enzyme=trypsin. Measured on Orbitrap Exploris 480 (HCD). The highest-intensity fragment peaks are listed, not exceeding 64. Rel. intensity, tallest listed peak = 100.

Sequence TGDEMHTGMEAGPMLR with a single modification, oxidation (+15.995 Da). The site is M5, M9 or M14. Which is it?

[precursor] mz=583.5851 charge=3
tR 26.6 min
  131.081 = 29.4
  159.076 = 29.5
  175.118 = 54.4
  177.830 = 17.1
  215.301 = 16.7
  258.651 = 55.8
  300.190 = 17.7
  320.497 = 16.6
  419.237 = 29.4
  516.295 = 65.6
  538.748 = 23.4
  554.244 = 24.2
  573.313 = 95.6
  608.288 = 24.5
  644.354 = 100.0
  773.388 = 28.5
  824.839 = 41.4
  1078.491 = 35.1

y11++ at 608.288 and y10 at 1078.491 can be explained by M9 but not by M5. The fragment evidence, y4 at 516.295, y5 at 573.313 and y6 at 644.354, agrees with M9 but not with M14. Answer: M9 (TGDEMHTGM(ox)EAGPMLR).

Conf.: 0.98
Annotation:
  131.081 a2
  159.076 b2
  175.118 y1
  258.651 y4++
  419.237 y3
  516.295 y4
  573.313 y5
  608.288 y11++
  644.354 y6
  773.388 y7
  1078.491 y10